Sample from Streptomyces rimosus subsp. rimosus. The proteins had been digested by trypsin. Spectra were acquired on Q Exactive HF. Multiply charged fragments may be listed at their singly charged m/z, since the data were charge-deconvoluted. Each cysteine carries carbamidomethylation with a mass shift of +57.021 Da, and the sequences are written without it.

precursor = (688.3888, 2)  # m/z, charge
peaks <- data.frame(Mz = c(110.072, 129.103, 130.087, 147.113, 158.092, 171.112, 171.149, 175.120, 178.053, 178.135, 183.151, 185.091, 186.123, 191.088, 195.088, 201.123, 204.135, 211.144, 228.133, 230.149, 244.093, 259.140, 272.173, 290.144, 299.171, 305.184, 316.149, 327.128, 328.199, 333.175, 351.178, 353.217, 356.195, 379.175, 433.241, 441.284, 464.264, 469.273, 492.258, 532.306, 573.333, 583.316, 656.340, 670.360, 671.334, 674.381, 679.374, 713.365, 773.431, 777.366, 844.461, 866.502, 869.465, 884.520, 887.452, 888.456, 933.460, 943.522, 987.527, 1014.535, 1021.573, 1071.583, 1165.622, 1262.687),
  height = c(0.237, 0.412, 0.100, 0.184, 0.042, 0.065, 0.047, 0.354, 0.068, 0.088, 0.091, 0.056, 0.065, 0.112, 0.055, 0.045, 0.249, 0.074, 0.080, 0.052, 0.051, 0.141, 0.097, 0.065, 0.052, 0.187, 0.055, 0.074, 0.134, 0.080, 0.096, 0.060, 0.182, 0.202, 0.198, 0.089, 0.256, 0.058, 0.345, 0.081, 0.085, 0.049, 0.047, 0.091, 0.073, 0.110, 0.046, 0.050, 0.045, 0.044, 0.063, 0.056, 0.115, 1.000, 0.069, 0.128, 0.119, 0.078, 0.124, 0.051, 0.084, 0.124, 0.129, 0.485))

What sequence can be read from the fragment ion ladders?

The 2+ precursor at m/z 688.3888 corresponds to a neutral mass of 1374.763 Da.

y series read C-terminus first; origin at water plus a proton (19.018):
y1 147.113: +128.095 = K
y2 204.135: +57.022 = G
y3 305.184: +101.049 = T
y ion 433.241: +128.057 = a gap consistent with Q, or A + G
y ion 532.306: +99.065 = V
y ion 674.381: +142.075 = possibly A + A
y ion 884.520: +210.139 = a gap consistent with L/I + P
y ion 1021.573: +137.053 = H
y ion 1165.622: +144.049 = a gap consistent with G + S
y ion 1262.687: +97.065 = P
Interval from the last y ion to the full peptide (MH+): 113.08 = L/I

b-ion series, N-terminus onward, starting at 1.007 (a proton):
b2 211.144: +210.137 = a gap consistent with L/I + P
b ion 492.258: +281.114 = a gap, left open
b ion 773.431: +281.173 = a gap, left open
b ion 844.461: +71.030 = A
b ion 943.522: +99.061 = V
b ion 1071.583: +128.061 = a gap consistent with Q, or A + G
From the last b ion to the whole peptide (MH+, less water): 286.18 = a gap, left open

From b 773.431, y 674.381 and the neutral mass: 71.03 = A

Reading, N- to C-terminus: LP<gap 144.049>H<gap 210.139>AAV<gap 128.061>TGK (unresolved stretches are given as masses). I and L are not distinguished.

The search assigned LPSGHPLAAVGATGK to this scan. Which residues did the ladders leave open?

144.049: SG, 144.053 by calculation
210.139: PL, 210.137 by calculation
128.061: GA, 128.059 by calculation
Whole peptide: calculated 1374.762 Da, measured 1374.763.

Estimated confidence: 99%
What each peak is:
* 147.113 = y1 +K
* 204.135 = y2 +G
* 305.184 = y3 +T
* 433.241 = y5 +GA
* 532.306 = y6 +V
* 674.381 = y8 +AA
* 884.520 = y10 +PL
* 1021.573 = y11 +H
* 1165.622 = y13 +SG
* 583.316 = y13^2
* 1262.687 = y14 +P
* 211.144 = b2 +LP
* 492.258 = b5 +SGH
* 773.431 = b8 +PLA
* 844.461 = b9 +A
* 943.522 = b10 +V
* 1071.583 = b12 +GA
* 129.103 = y1-H2O
* 130.087 = y1-NH3
* 186.123 = y2-H2O
* 866.502 = y10-H2O
* 183.151 = a2
* 464.264 = a5
* 679.374 = parent-H2O^2
* 171.112 = int. AV
* 185.091 = int. PS
* 195.088 = int. GH
* 228.133 = int. AVG
* 299.171 = int. AAVG
* 353.217 = int. PLAA
* 379.175 = int. PSGH
* 110.072 = H immonium